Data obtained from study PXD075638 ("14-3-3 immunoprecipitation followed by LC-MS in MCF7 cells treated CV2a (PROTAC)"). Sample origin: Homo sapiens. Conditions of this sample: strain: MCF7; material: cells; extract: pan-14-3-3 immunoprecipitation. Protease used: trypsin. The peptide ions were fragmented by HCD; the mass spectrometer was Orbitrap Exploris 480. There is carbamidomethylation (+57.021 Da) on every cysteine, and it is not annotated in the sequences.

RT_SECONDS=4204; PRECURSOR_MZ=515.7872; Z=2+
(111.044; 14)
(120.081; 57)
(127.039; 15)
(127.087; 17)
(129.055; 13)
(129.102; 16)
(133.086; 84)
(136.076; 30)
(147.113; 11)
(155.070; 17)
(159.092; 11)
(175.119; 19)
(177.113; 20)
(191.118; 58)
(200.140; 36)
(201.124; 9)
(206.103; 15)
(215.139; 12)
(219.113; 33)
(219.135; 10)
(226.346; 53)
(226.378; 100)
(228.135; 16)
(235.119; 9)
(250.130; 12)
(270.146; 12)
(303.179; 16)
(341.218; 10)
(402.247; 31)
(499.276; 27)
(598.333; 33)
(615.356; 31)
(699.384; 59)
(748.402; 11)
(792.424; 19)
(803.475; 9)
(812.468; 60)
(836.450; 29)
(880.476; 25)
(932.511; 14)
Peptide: AFLTFLYR
Assignment confidence: 0.90
Mods: none | Theoretical neutral mass: 1029.5648 Da | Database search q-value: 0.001 | Protein match: DENN domain-containing protein 4B (DENND4B, O75064) | Neutral mass: 1029.560 Da
Matched peaks: immonium F at 120.08, immonium Y at 136.08, y1 at 175.12, a2 at 191.12, b2 at 219.11, y4 at 598.33, y5 at 699.38, y6 at 812.47